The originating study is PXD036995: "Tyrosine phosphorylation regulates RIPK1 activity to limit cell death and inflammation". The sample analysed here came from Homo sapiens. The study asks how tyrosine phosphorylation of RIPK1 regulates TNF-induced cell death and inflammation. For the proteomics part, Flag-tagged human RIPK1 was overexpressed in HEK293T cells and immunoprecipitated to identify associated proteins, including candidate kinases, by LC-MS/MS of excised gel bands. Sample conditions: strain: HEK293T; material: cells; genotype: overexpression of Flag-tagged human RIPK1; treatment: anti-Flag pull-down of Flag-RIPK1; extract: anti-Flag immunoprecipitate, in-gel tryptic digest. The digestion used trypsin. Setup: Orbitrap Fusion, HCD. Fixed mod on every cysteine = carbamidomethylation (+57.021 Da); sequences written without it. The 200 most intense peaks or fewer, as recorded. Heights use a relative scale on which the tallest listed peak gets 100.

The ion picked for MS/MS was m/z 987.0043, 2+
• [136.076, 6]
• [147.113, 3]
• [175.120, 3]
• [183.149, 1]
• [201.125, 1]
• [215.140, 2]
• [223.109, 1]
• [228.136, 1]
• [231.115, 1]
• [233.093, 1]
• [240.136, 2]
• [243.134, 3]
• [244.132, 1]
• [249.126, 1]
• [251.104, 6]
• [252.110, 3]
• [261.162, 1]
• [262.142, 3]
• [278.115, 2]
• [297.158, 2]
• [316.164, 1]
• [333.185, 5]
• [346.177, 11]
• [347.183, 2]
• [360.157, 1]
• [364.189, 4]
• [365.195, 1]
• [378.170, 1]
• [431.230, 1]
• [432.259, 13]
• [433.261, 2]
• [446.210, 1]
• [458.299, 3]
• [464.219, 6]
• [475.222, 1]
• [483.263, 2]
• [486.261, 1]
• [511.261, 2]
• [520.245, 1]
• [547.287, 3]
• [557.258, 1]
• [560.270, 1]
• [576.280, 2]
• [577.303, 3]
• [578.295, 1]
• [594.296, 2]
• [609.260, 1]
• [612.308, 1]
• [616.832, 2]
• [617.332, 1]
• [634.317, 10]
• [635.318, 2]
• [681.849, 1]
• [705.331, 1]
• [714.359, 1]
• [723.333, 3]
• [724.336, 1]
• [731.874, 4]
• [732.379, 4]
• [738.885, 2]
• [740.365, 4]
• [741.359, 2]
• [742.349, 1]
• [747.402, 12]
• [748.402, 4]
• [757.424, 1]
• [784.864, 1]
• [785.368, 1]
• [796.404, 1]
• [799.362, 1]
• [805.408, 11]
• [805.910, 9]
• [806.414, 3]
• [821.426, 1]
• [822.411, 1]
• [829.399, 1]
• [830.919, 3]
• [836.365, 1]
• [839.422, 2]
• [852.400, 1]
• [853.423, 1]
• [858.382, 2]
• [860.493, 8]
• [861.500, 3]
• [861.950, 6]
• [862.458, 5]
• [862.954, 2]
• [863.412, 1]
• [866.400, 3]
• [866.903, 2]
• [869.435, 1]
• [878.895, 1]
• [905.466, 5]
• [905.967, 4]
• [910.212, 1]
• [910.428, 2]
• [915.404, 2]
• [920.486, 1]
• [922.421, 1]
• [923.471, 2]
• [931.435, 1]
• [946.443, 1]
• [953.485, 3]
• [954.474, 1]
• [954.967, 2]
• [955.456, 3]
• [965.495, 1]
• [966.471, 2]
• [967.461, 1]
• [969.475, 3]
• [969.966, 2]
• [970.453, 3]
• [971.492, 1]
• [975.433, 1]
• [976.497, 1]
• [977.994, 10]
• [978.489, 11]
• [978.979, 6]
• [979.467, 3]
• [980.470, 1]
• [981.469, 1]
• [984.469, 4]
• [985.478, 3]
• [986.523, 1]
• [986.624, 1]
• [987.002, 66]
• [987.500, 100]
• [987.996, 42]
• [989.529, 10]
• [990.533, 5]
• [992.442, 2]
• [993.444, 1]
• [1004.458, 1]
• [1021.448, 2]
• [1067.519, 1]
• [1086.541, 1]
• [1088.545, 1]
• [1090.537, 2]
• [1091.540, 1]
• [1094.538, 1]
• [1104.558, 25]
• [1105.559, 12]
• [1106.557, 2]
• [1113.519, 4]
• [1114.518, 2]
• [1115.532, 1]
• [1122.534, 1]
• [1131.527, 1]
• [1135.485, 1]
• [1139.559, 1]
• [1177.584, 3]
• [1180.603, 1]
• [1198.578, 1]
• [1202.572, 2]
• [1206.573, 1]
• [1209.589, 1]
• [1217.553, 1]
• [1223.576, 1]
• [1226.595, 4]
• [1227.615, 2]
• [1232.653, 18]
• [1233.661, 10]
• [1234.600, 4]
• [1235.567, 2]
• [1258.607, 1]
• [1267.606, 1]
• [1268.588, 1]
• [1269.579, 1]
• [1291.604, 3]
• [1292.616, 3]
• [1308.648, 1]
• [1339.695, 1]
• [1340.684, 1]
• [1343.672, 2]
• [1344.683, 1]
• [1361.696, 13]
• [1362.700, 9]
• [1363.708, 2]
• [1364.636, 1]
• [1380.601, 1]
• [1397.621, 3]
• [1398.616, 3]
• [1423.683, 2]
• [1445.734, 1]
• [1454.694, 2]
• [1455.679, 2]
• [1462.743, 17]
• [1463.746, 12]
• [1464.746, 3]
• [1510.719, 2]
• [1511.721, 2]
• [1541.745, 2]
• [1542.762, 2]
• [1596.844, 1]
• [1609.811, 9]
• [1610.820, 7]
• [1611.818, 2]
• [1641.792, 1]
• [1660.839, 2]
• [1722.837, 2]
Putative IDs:
  YSIFTEKDEILSDVASR (0.99)
Modified residues: none; Molecular formula: C87H137N21O31; Theoretical neutral mass: 1971.9789 Da; Intensity explained: 75%; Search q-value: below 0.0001; Species: Homo sapiens; Observed mass: 1971.994 Da; Residues whose order the peaks leave open: A15-S16
Fragment assignments:
- Y immonium, 136.08
- y1, 175.12
- internal-SI, 201.13
- internal-EI-CO, 215.14
- a2, 223.11
- internal-FT-H2O, 231.12
- b2-H2O, 233.09
- internal-EI, 243.13
- internal-KD, 244.13
- internal-FT, 249.13
- b2, 251.10
- internal-IF, 261.16
- y3-NH3, 316.16
- y3, 333.19
- b3-H2O, 346.18
- b3-H2O 13C, 347.18
- internal-FTE-H2O, 360.16
- b3, 364.19
- b3 13C, 365.20
- internal-FTE, 378.17
- y4, 432.26
- y4 13C, 433.26
- a4, 483.26
- y9-H2O^2+, 486.26
- b4, 511.26
- y5, 547.29
- b9^2+, 557.26
- b5-H2O, 594.30
- b5, 612.31
- y11^2+, 616.83
- y11^2+ 13C, 617.33
- y6, 634.32
- y6 13C, 635.32
- b6-H2O, 723.33
- b6-H2O 13C, 724.34
- y13^2+, 731.87
- y13^2+ 13C, 732.38
- b6, 741.36
- y7, 747.40
- y7 13C, 748.40
- y14-H2O^2+, 796.40
- y14^2+, 805.41
- y14^2+ 13C, 805.91
- y14^2+ 13C2, 806.41
- y8, 860.49
- y8 13C, 861.50
- y15^2+, 861.95
- y15^2+ 13C, 862.46
- y15^2+ 13C2, 862.95
- b7, 869.44
- y16^2+, 905.47
- y16^2+ 13C, 905.97
- b8-H2O, 966.47
- parent-H2O^2+, 977.99
- parent-H2O^2+ 13C, 978.49
- b8, 984.47
- b8 13C, 985.48
- parent^2+, 987.00
- parent^2+ 13C, 987.50
- parent^2+ 13C2, 988.00
- y9, 989.53
- y9 13C, 990.53
- y10-H2O, 1086.54
- y10, 1104.56
- y10 13C, 1105.56
- y10 13C2, 1106.56
- b9, 1113.52
- b9 13C, 1114.52
- b10-NH3, 1209.59
- b10, 1226.60
- y11, 1232.65
- y11 13C, 1233.66
- b11, 1339.70
- y12-H2O, 1343.67
- y12-H2O 13C, 1344.68
- y12, 1361.70
- y12 13C, 1362.70
- y12 13C2, 1363.71
- y13-NH3, 1445.73
- y13, 1462.74
- y13 13C, 1463.75
- y13 13C2, 1464.75
- b13, 1541.75
- y14, 1609.81
- y14 13C, 1610.82
- y14 13C2, 1611.82